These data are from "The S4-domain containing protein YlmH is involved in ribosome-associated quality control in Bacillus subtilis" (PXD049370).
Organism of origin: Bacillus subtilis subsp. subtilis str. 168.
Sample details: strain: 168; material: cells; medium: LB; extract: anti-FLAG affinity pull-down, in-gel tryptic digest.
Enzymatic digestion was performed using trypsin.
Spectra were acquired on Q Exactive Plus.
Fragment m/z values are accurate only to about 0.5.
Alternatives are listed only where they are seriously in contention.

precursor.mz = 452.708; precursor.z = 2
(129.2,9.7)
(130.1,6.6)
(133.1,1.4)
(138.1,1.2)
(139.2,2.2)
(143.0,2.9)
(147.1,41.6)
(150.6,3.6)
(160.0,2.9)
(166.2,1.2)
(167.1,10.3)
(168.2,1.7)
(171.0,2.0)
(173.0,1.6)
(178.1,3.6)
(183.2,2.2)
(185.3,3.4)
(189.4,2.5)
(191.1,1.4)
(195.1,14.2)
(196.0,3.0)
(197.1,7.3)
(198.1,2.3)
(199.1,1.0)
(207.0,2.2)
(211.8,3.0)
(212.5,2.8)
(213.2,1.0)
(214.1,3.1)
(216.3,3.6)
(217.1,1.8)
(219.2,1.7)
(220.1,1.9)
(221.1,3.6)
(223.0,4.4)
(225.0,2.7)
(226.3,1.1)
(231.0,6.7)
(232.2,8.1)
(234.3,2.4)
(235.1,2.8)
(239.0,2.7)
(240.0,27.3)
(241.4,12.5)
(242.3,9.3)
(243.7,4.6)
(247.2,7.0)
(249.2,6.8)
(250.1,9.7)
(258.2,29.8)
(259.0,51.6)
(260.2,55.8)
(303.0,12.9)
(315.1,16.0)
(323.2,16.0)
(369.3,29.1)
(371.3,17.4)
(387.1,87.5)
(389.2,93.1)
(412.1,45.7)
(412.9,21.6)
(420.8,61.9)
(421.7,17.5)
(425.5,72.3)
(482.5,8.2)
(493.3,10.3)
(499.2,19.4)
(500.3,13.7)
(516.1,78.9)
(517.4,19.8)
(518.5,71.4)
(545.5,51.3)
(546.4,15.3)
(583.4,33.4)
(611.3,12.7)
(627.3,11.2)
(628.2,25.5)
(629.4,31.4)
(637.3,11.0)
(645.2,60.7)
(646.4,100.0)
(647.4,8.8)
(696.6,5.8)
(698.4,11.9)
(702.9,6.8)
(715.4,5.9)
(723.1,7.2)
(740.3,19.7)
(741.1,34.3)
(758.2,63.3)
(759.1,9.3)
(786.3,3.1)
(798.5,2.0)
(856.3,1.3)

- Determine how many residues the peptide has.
  The peptide is 7 residues long.

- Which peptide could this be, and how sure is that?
  (pyro)-QM(ox)QEELK
Probability: 0.99

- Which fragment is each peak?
  - y1, 147.1
- a2, 231.0
- b2, 259.0
- y2, 260.2
- b3, 387.1
- y3, 389.2
- b4-NH3, 499.2
- b4, 516.1
- y4, 518.5
- b5-NH3 or y5-H2O, 628.2
- b5, 645.2
- y5, 646.4
- y5 isotope, 647.4
- b6-H2O, 740.3
- b6, 758.2
- b6 isotope, 759.1

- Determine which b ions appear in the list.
  b2, b3, b4, b5 and b6.

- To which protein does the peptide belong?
  Sec translocon accessory complex subunit YrbF (yrbF, O32052), residues 36 to 42; number of other genes with the same peptide: 1.